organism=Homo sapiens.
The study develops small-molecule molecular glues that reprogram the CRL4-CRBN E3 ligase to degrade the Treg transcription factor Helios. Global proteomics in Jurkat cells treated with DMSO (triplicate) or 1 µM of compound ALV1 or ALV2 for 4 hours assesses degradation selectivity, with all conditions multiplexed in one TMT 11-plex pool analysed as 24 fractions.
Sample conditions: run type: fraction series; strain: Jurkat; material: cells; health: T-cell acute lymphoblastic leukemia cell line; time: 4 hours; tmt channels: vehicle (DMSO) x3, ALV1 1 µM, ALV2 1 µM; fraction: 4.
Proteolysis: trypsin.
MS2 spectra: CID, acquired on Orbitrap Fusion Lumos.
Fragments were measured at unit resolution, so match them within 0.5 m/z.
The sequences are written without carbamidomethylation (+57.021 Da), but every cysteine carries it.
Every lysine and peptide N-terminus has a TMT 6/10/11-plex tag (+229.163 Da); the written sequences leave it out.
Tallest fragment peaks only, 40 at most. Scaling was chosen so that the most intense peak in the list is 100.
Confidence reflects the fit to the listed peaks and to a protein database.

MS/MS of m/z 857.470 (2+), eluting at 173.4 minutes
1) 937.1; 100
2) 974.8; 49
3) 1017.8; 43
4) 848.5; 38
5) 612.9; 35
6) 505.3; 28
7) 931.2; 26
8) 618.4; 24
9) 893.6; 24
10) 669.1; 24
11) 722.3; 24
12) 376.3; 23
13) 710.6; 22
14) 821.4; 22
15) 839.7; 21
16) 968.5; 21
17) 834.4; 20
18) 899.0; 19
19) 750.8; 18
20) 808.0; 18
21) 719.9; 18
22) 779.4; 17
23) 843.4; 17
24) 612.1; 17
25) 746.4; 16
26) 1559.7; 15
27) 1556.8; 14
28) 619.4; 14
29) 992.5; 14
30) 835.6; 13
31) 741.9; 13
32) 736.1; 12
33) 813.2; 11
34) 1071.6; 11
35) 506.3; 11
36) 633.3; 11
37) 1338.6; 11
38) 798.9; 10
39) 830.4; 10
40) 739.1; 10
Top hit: TMMEVFLQEK 0.99
Modified residues: only the fixed ones; Chemical formula: C71[13C]8H130N14[15N]2O21S2; Calculated mass: 1712.9247 Da; Bond coverage: 6 of 9; Protein match: Ubiquitin-associated protein 2-like (UBAP2L, Q14157); Residues: 429-438; Precursor neutral mass: 1712.925 Da; Peptide ends: one end was not made by the enzyme
Assigned peaks: y1 = 376.3 | y2 = 505.3 | y3 = 633.3 | y4 = 746.4 | y5 = 893.6 | y6 = 992.5 | b4 = 722.3 | b5 = 821.4 | b6 = 968.5 | b9 = 1338.6 | prec-H2O²⁺ = 848.5 | y2 iso1 = 506.3